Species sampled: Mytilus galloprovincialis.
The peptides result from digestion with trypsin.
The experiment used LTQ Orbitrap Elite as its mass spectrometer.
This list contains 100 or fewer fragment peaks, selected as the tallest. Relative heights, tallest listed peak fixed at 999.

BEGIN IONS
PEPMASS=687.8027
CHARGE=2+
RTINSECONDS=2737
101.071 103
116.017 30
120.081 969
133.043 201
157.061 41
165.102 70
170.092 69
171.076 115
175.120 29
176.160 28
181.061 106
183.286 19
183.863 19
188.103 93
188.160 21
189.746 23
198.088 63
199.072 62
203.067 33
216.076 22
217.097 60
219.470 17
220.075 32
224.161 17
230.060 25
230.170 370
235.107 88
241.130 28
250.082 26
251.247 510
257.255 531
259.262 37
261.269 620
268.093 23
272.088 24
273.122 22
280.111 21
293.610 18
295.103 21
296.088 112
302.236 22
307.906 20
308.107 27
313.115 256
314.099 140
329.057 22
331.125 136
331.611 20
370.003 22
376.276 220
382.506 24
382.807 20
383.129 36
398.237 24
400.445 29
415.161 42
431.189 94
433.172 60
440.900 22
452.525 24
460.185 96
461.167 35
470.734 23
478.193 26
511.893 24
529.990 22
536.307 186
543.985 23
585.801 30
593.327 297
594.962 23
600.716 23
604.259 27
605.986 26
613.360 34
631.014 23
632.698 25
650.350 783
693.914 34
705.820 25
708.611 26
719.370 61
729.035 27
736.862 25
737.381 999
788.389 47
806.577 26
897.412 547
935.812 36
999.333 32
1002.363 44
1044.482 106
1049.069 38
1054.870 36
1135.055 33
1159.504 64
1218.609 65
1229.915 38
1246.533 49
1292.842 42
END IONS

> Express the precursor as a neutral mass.
That works out to 1373.591 Da: (m/z − 1.00728) × 2.

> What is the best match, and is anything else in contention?
QSDFC(cam)SGGC(cam)K(tmt)
Chance of being right: 99%

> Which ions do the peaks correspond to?
  101.071 a1
  120.081 imm(F)
  133.043 imm(C(cam))
  188.103 a2
  198.088 b2-H2O
  199.072 b2-NH3
  203.067 int(SD)
  230.170 whole tag
  280.111 int(FC(cam)-CO)
  308.107 int(FC(cam))
  313.115 b3-H2O
  314.099 b3-NH3
  331.125 b3
  376.276 y1
  460.185 b4-H2O
  461.167 b4-NH3
  478.193 b4
  536.307 y2
  593.327 y3
  650.350 y4
  719.370 y5-H2O
  737.381 y5
  897.412 y6
  999.333 b9
  1044.482 y7
  1159.504 y8
  1246.533 y9

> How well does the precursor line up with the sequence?
Referenced to the computed m/z of 687.8026, the error is +0.1 ppm.

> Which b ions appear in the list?
b3, b4 and b9.